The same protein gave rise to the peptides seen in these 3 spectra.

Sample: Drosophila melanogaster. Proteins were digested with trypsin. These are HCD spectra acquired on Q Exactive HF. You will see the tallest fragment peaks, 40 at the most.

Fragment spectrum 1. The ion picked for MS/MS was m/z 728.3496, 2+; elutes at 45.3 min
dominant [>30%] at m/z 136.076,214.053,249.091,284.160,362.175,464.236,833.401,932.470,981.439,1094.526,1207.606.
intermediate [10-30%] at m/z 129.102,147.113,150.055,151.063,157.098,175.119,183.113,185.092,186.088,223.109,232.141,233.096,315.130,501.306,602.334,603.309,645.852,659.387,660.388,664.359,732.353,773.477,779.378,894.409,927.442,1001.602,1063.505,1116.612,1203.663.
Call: TM[Oxidation]LISDDSITTDK
Est. probability: 99%
Assignments: 129.102: y1-H2O, 147.113: y1, 185.092: b2-CH4SO, 249.091: b2, 362.175: b3, 464.236: y4, 664.359: y6, 779.378: y7, 894.409: y8, 981.439: y9, 1094.526: y10, 1207.606: y11

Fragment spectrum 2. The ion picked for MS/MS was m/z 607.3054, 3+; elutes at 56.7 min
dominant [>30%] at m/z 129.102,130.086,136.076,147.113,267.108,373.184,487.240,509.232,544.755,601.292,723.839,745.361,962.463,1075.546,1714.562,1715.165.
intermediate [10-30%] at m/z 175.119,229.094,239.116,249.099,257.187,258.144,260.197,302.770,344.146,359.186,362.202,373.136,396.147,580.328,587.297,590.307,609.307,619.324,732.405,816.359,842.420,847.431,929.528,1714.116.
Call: HEEIVHIDDLMNNIK
Est. probability: 99%
Assignments: 129.102: y1-H2O, 130.086: y1-NH3, 147.113: y1, 229.094: NN internal, 239.116: a2, 249.099: b2-H2O, 260.197: y2, 267.108: b2, 344.146: IDD internal, 373.184: b6^2+, 396.147: b3, 487.240: b8^2+, 509.232: b4, 544.755: b9^2+, 601.292: b10^2+, 619.324: y5, 723.839: b12^2+, 732.405: y6, 745.361: b6, 847.431: y7, 962.463: y8, 1075.546: y9

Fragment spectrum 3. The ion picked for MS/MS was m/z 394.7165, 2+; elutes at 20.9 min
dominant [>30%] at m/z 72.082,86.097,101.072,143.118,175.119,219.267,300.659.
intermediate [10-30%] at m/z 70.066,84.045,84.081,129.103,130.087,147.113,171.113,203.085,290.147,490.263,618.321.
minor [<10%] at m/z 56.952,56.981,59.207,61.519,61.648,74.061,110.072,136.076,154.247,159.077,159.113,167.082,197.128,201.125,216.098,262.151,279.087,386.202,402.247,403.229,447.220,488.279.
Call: AVQSIDR
Est. probability: 99%
Assignments: 72.082: imm. V, 84.045: imm. Q-NH3, 86.097: imm. L/I, 101.072: imm. Q, 143.118: a2, 171.113: b2, 175.119: y1, 201.125: SI internal, 216.098: QS internal, 290.147: y2, 300.659: y5-H2O^2+, 386.202: b4, 403.229: y3, 490.263: y4, 618.321: y5

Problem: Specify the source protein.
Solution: Mitochondrial proton/calcium exchanger protein (Letm1, P91927).

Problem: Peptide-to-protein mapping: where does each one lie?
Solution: TMLISDDSITTDK (448-460), AVQSIDR (715-721), HEEIVHIDDLMNNIK (747-761).

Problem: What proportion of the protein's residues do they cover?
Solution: Sequence coverage: 35/1013 residues, 3%.